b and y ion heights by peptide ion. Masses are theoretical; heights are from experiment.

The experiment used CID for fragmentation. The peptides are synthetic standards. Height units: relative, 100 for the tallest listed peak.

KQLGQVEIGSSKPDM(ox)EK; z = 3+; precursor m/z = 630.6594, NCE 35
```
214.137 / 1 b4^2+
257.161 / 3 b2
276.155 / 2 y2
318.139 / 1 y5^2+
327.700 / 2 b6^2+
370.245 / 4 b3
382.186 / 1 y6^2+
392.222 / 3 b7^2+
423.191 / 16 y3
427.266 / 2 b4
469.218 / 6 y8^2+
477.274 / 1 b9^2+
497.729 / 11 y9^2+
520.790 / 2 b10^2+
538.218 / 5 y4
554.271 / 30 y10^2+
555.325 / 16 b5
564.306 / 2 b11^2+
618.792 / 20 y11^2+
635.271 / 8 y5
654.393 / 6 b6
668.327 / 10 y12^2+
732.356 / 3 y13^2+
734.394 / 27 b14^2+
760.867 / 37 y14^2+
763.365 / 5 y6
783.436 / 20 b7
807.911 / 6 b15^2+
817.409 / 82 y15^2+
850.398 / 9 y7
872.433 / 57 b16^2+
881.438 / 100 y16^2+
896.520 / 9 b8
937.430 / 6 y8
953.541 / 4 b9
994.451 / 15 y9
1040.573 / 3 b10
1107.535 / 5 y10
1127.605 / 5 b11
1236.578 / 2 y11
```

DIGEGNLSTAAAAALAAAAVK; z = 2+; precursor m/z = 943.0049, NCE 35
```
317.218 / 4 y3
388.255 / 6 y4
415.182 / 3 b4
459.293 / 10 y5
472.204 / 2 b5
530.330 / 17 y6
586.247 / 6 b6
643.414 / 20 y7
699.331 / 40 b7
714.451 / 35 y8
785.488 / 47 y9
786.363 / 22 b8
800.439 / 3 y18^2+
828.949 / 45 y19^2+
856.525 / 49 y10
885.491 / 3 y20^2+
887.411 / 8 b9
927.562 / 70 y11
958.448 / 10 b10
998.599 / 38 y12
1029.485 / 13 b11
1099.647 / 48 y13
1100.522 / 33 b12
1171.559 / 12 b13
1186.679 / 100 y14
1242.596 / 10 b14
1299.763 / 22 y15
1355.680 / 8 b15
1413.806 / 7 y16
1426.717 / 6 b16
1470.828 / 16 y17
1497.754 / 5 b17
1568.792 / 5 b18
1639.829 / 3 b19
1656.891 / 1 y19
1738.897 / 2 b20
```

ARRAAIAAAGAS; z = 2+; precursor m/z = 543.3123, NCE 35
```
177.087 / 2 y2
228.146 / 3 b2
305.146 / 2 y4
320.206 / 4 b6^2+
355.725 / 15 b7^2+
376.183 / 6 y5
384.247 / 8 b3
391.243 / 24 b8^2+
426.762 / 24 b9^2+
447.220 / 21 y6
455.284 / 75 b4
490.791 / 100 b11^2+
507.794 / 6 y11^2+
526.321 / 14 b5
560.304 / 1 y7
639.405 / 3 b6
710.442 / 2 b7
781.479 / 2 b8
852.516 / 2 b9
858.479 / 9 y10
909.538 / 2 b10
```

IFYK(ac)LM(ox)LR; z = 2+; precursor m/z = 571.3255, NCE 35
```
175.119 / 2 y1
261.160 / 5 b2
288.203 / 5 y2
359.718 / 1 y5^2+
424.223 / 4 b3
427.728 / 6 b6^2+
435.238 / 100 y3
441.249 / 28 y6^2+
484.270 / 4 b7^2+
514.784 / 17 y7^2+
548.323 / 28 y4
594.329 / 2 b4
707.413 / 3 b5
718.428 / 5 y5
854.448 / 3 b6
881.491 / 20 y6
967.532 / 4 b7
```